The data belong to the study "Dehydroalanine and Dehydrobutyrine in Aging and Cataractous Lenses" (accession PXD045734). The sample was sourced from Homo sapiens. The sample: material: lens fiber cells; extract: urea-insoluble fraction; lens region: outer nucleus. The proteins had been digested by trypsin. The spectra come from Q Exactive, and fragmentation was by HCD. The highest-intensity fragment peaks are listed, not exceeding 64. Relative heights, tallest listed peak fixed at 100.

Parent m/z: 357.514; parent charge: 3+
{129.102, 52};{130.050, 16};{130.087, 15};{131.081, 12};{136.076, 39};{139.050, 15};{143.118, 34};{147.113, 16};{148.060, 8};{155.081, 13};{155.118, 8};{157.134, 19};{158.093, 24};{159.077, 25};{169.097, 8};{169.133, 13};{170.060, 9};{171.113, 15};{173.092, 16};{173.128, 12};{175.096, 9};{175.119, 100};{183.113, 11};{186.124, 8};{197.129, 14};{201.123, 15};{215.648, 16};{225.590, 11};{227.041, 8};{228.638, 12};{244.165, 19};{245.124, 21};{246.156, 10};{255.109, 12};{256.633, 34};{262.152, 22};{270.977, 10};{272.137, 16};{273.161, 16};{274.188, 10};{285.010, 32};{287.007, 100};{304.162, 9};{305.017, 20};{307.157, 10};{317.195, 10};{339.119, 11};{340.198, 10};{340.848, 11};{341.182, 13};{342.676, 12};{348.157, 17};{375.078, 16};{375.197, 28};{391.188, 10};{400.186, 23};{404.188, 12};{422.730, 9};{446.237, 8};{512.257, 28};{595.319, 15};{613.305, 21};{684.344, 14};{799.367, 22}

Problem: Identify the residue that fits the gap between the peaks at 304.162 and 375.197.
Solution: Spacing 71.035 -> alanine (A), residue mass 71.037.

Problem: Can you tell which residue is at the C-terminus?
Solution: It is arginine (R).

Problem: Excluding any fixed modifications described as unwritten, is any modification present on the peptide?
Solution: No, there is none to report.

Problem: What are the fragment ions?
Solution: [(131.08, "a2"), (158.09, "y1-NH3"), (159.08, "b2"), (175.12, "y1"), (244.17, "a3"), (256.63, "y4++"), (304.16, "y2"), (307.16, "y5++"), (342.68, "y6++"), (375.20, "y3"), (391.19, "y7-H2O++"), (400.19, "y7++"), (512.26, "y4"), (613.31, "y5"), (684.34, "y6"), (799.37, "y7")]

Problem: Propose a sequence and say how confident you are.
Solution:
1) TGLDATHAER (prob. 99%)

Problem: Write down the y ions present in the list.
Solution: y1, y2, y3, y4, y5, y6 and y7.

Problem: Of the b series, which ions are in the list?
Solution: b2.

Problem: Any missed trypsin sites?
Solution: The peptide contains none.